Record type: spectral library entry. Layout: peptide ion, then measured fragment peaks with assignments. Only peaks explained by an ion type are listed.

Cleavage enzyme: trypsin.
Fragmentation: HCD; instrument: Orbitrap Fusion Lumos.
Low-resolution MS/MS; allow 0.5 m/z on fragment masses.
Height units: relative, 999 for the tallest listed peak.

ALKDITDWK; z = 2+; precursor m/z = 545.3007
157.13 | 404 [a2] / 159.12 | 114 [imm W] / 185.20 | 124 [b2] / 313.29 | 36 [b3] / 315.27 | 49 [y2-H2O] / 316.21 | 130 [y2-NH3] / 333.24 | 999 [y2] / 410.26 | 34 [b4-H2O] / 428.33 | 201 [b4] / 429.33 | 35 [b4 isotope] /
448.24 | 84 [y3] / 453.43 | 714 [y7²⁺] / 510.00 | 250 [y8²⁺] / 513.38 | 37 [a5] / 541.38 | 114 [b5] / 542.38 | 33 [b5 isotope] / 549.28 | 181 [y4] / 550.23 | 62 [y4 isotope] / 642.43 | 39 [b6] / 644.32 | 41 [y5-H2O] /
662.44 | 218 [y5] / 663.38 | 75 [y5 isotope] / 739.43 | 66 [b7-H2O] / 757.45 | 354 [b7] / 758.45 | 131 [b7 isotope] / 777.46 | 894 [y6] / 778.41 | 368 [y6 isotope] / 887.52 | 52 [y7-H2O] / 905.50 | 703 [y7] / 906.54 | 353 [y7 isotope] /
915.53 | 42 [a8] / 943.53 | 47 [b8]
Confidence: 0.99

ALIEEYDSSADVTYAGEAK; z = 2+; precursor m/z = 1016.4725
157.27 | 229 [a2] / 185.29 | 477 [b2] / 218.34 | 177 [y2] / 298.38 | 339 [b3] / 329.31 | 71 [y3-H2O] / 330.27 | 107 [y3-NH3] / 399.39 | 99 [a4] / 404.41 | 533 [y4] / 427.42 | 263 [b4] / 475.39 | 604 [y5] /
476.32 | 143 [y5 isotope] / 528.42 | 113 [a5] / 556.48 | 197 [b5] / 638.47 | 522 [y6] / 639.37 | 188 [y6 isotope] / 719.45 | 83 [b6] / 739.52 | 803 [y7] / 740.51 | 220 [y7 isotope] / 821.48 | 73 [y8-NH3] / 834.52 | 66 [b7] /
838.56 | 409 [y8] / 839.54 | 179 [y8 isotope] / 953.61 | 436 [y9] / 954.59 | 169 [y9 isotope] / 1024.60 | 471 [y10] / 1025.60 | 184 [y10 isotope] / 1111.64 | 538 [y11] / 1112.60 | 228 [y11 isotope] / 1180.62 | 62 [y12-H2O] / 1198.63 | 819 [y12] /
1199.61 | 383 [y12 isotope] / 1295.68 | 104 [y13-H2O] / 1313.67 | 999 [y13] / 1314.64 | 489 [y13 isotope] / 1458.72 | 85 [y14-H2O] / 1476.78 | 920 [y14] / 1477.76 | 553 [y14 isotope] / 1587.78 | 123 [y15-H2O] / 1605.79 | 494 [y15] / 1606.77 | 361 [y15 isotope] /
1716.86 | 140 [y16-H2O] / 1734.83 | 444 [y16] / 1735.85 | 355 [y16 isotope] / 1847.91 | 71 [y17]
Confidence: 0.99

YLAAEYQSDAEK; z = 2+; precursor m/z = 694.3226
249.19 | 871 [a2] / 277.20 | 457 [b2] / 347.24 | 105 [y3] / 348.22 | 225 [b3] / 419.25 | 33 [b4] / 462.28 | 105 [y4] / 520.39 | 36 [a5] / 548.33 | 41 [b5] / 549.30 | 263 [y5] / 550.30 | 71 [y5 isotope] /
659.34 | 54 [y6-H2O] / 660.34 | 107 [y6-NH3] / 661.37 | 28 [y6-NH3 isotope] / 677.36 | 175 [y6] / 678.30 | 53 [y6 isotope] / 685.42 | 35 [precursor-H2O²⁺] / 823.33 | 21 [y7-NH3] / 840.45 | 443 [y7] / 841.44 | 122 [y7 isotope] / 951.48 | 61 [y8-H2O] /
969.45 | 328 [y8] / 970.41 | 139 [y8 isotope] / 1022.54 | 23 [y9-H2O] / 1040.52 | 515 [y9] / 1041.52 | 195 [b9] / 1042.55 | 21 [b9 isotope] / 1093.54 | 42 [y10-H2O] / 1111.56 | 999 [y10] / 1224.64 | 90 [y11] / 1225.72 | 40 [y11 isotope]
Confidence: 0.99

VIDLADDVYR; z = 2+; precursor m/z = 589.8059
175.22 | 29 [y1] / 185.21 | 409 [a2] / 213.26 | 108 [b2] / 300.24 | 20 [a3] / 321.28 | 17 [y2-NH3] / 328.29 | 179 [b3] / 338.23 | 20 [y2] / 413.37 | 26 [a4] / 437.38 | 86 [y3] / 438.38 | 15 [y3 isotope] /
441.37 | 12 [b4] / 552.39 | 106 [y4] / 553.37 | 28 [y4 isotope] / 667.42 | 161 [y5] / 668.43 | 45 [y5 isotope] / 738.46 | 337 [y6] / 739.41 | 113 [y6 isotope] / 851.54 | 239 [y7] / 852.50 | 107 [y7 isotope] / 948.58 | 22 [y8-H2O] /
949.51 | 36 [y8-NH3] / 950.49 | 12 [y8-NH3 isotope] / 966.58 | 999 [y8] / 967.43 | 507 [y8 isotope] / 1079.62 | 86 [y9] / 1080.58 | 49 [y9 isotope]
Confidence: 0.99